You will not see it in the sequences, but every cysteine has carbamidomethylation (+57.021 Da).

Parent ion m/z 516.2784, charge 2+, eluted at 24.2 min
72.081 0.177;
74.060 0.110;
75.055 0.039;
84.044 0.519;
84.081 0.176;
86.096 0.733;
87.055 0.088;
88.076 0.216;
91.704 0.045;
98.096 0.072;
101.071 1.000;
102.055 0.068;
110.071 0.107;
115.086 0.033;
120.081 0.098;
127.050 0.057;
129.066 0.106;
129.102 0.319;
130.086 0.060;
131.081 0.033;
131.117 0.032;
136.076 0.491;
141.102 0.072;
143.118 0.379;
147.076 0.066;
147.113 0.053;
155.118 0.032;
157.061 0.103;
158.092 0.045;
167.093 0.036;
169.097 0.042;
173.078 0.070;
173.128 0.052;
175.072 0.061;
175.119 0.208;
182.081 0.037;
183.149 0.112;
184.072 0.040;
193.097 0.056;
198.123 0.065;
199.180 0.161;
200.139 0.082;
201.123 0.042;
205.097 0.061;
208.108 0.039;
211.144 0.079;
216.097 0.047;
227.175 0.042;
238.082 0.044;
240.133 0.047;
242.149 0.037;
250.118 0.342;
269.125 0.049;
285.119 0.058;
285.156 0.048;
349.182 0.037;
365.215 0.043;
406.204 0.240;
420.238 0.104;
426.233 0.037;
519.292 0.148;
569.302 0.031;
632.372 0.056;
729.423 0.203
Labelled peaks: y1 +R = 175.119; y3 +SS = 349.182; y4 +G = 406.204; y5 +L = 519.292; y6 +L = 632.372; y7 +P = 729.423; y7^2 = 365.215; b2 +SS = 175.072; y1-NH3 = 158.092; y8-H2O^2 = 420.238; b2-H2O = 157.061; b3-H2O = 285.119; a2 = 147.076; int SQPL = 426.233; imm(Q-NH3) = 84.044; imm(L/I) = 86.096; imm(Q) = 101.071
Best candidate: SSQPLLGSSR
Estimated confidence: 0.99
Modifications: none; Precursor error: +1.5 ppm; Explained intensity: 45%; Cleavages seen: 7 of 9; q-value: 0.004

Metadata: Sample conditions: genotype: wild type. Digestion of the proteins employed trypsin. The spectra were recorded with HCD fragmentation.